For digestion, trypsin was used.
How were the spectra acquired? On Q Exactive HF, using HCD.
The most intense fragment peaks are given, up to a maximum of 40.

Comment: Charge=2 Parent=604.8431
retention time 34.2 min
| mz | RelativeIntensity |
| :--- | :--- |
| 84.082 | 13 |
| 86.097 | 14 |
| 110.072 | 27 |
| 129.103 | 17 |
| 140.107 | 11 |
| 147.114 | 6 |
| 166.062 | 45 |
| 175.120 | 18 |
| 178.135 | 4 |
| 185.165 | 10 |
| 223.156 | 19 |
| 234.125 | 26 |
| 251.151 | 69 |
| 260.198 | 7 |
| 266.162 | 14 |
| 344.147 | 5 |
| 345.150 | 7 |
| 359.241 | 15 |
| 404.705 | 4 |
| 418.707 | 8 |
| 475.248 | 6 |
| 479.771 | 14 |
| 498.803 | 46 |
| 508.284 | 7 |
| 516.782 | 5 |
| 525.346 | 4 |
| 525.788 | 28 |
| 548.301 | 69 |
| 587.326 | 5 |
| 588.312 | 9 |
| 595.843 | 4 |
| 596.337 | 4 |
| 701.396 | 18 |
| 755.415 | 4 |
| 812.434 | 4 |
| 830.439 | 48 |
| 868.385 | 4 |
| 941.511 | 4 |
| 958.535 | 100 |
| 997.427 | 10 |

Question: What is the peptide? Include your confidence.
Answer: {"IHKELNDLAR": "99%"}

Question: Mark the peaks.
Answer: 175.12 is y1, 359.24 is y3, 588.31 is y5, 701.40 is y6, 830.44 is y7, 958.54 is y8, 479.77 is y8++, 548.30 is y9++, 251.15 is b2, 508.28 is b4, 812.43 is y7-H2O, 941.51 is y8-NH3, 223.16 is a2, 595.84 is parent-H2O++, 266.16 is int. HK, 84.08 is imm(K-NH3), 86.10 is imm(L/I), 110.07 is imm(H)